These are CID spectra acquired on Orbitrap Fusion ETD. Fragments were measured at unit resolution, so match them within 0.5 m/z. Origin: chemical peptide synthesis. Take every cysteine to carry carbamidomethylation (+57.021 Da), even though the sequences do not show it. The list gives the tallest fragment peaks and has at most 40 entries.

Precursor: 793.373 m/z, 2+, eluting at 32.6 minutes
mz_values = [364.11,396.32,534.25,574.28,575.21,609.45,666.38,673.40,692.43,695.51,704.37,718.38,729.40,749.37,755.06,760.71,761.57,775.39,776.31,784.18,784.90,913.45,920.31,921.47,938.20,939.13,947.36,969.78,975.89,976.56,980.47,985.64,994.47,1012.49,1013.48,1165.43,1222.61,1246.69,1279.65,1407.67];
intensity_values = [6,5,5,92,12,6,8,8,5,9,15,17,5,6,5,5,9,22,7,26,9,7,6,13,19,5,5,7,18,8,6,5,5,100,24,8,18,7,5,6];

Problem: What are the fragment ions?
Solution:
m/z 364.11: y3 +GQC
m/z 574.28: y5 +PL
m/z 673.40: y6 +V
m/z 920.31: y8 +SC
m/z 1165.43: y11 +SGT
m/z 666.38: b7
m/z 913.45: b9 +SC
m/z 1012.49: b10 +V
m/z 1222.61: b12 +PL
m/z 1279.65: b13 +G
m/z 1407.67: b14 +Q
m/z 704.37: b14²⁺
m/z 994.47: b10-H2O
m/z 695.51: b14-H2O²⁺
m/z 784.18: precursor-H2O²⁺
m/z 575.21: y5 isotope
m/z 1013.48: b10 isotope

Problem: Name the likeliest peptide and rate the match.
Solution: GHILSGTSCVPLGQC
Confidence: 0.99